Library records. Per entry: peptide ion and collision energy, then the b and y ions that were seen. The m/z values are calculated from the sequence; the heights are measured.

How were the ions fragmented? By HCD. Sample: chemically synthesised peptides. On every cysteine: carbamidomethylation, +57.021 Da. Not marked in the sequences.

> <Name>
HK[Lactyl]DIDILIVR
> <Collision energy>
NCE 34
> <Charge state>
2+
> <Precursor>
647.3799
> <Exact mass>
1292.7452
# m/z	int	Annotation
175.119	37	y1
274.187	5	y2
338.182	50	b2
387.271	5	y3
453.209	9	b3
500.355	11	y4
566.293	4	b4
613.440	39	y5
681.320	13	b5
728.466	15	y6
794.404	9	b6
841.551	28	y7
907.488	10	b7
956.578	100	y8
1020.572	4	b8
1156.694	72	y9

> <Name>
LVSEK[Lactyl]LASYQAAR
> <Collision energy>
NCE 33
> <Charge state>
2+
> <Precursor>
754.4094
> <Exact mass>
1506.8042
# m/z	int	Annotation
175.119	22	y1
213.160	24	b2
246.156	8	y2
300.192	10	b3
317.193	10	y3
429.234	3	b4
445.252	10	y4
540.296	3	y9 2+
608.315	16	y5
695.347	45	y6
766.384	100	y7
879.468	80	y8
1079.584	33	y9
1208.627	16	y10
1295.659	58	y11

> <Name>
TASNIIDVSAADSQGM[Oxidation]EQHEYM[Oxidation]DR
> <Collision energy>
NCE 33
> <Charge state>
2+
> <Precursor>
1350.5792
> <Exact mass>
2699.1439
# m/z	int	Annotation
173.092	33	b2
175.119	70	y1
374.167	95	b4
487.251	100	b5
715.362	46	b7
814.430	30	b8
994.405	41	y7
1264.537	37	y22 2+

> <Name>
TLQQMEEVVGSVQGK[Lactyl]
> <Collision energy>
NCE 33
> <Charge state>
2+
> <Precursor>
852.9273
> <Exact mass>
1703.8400
# m/z	int	Annotation
276.155	4	y2
343.198	100	b3
404.214	4	y3
471.256	7	b4
746.404	37	y7
974.515	36	y9
1202.572	3	b11
1301.641	44	b12

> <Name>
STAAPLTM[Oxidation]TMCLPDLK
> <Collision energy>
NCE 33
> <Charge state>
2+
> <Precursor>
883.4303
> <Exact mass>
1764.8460
# m/z	int	Annotation
147.113	91	y1
189.087	18	b2
260.124	87	b3
260.197	56	y2
331.161	18	b4
375.224	9	y3
472.277	100	y4
585.361	14	y5
1294.584	21	b12

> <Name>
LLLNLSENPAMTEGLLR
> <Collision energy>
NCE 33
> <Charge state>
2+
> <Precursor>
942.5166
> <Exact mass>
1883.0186
# m/z	int	Annotation
175.119	15	y1
227.175	39	b2
288.203	4	y2
340.259	8	b3
454.302	18	b4
458.309	18	y4
494.268	4	y9 2+
567.386	8	b5
587.351	3	y5
688.399	17	y6
819.439	13	y7
890.476	8	y8
987.529	100	y9
1101.572	47	y10
1230.615	32	y11
1317.647	84	y12
1430.731	27	y13
1544.774	22	y14
1657.858	7	y15